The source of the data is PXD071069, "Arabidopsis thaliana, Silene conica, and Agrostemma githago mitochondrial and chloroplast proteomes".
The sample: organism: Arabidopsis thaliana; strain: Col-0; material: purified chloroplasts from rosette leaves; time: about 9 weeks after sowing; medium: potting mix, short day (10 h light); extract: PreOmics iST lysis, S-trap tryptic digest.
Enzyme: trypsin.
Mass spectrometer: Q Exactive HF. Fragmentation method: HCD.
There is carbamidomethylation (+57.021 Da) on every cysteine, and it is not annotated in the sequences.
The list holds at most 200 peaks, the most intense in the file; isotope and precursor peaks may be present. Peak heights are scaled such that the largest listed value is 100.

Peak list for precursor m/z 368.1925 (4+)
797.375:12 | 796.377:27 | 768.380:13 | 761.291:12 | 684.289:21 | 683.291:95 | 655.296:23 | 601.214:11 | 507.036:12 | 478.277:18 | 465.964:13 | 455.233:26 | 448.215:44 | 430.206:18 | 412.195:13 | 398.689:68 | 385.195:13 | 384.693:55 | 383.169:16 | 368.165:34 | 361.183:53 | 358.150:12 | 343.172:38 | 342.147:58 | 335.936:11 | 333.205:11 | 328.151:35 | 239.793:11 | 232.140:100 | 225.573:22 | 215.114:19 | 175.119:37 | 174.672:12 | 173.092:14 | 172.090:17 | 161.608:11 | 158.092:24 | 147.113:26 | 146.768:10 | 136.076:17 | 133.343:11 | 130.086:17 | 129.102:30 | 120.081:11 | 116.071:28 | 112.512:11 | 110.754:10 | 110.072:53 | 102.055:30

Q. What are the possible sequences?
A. STHGYHIILSEGR
Certainty: 99%

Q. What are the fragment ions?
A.
ion	m/z
imm E	102.055
imm H	110.072
imm Y	136.076
y(1)-17	158.092
y(3)-18^2	172.090
y(1)	175.119
y(2)-17	215.114
y(2)	232.140
b(6)^2	342.147
y(3)-18	343.172
internal-HGY	358.150
y(3)	361.183
b(4)	383.169
b(7)^2	398.689
y(4)-18	430.206
y(4)	448.215
b(8)^2	455.233
a(6)	655.296
b(6)	683.291
b(6) isotope	684.289
a(7)	768.380
b(7)	796.377
b(7) isotope	797.375